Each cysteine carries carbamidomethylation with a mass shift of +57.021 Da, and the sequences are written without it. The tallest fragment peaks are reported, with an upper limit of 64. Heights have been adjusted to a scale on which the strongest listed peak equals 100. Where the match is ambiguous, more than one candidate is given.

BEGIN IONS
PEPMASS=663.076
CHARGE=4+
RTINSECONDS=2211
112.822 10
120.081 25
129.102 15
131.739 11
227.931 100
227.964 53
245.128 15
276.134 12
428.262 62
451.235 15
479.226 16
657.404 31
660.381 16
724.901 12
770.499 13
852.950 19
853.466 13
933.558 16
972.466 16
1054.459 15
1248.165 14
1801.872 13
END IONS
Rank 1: FPAYFQQGDM(+15.99)ESNGKYITKPGVR, probability 90%
PTMs: oxidation on M10; Matched intensity: 48%; Cleavages seen: 9 of 22
Explained peaks:
428.262	y4
657.404	y6
770.499	y7
933.558	y8
660.381	y12^2
724.901	y13^2
245.128	b2
479.226	b4
1054.459	b9
451.235	a4
276.134	internal-FQ
120.081	imm F

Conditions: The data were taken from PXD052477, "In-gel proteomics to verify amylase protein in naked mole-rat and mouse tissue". Organisms in this study: Mus musculus and Heterocephalus glaber. Digest: trypsin. Fragment spectra were generated by HCD and measured on Orbitrap Exploris 480.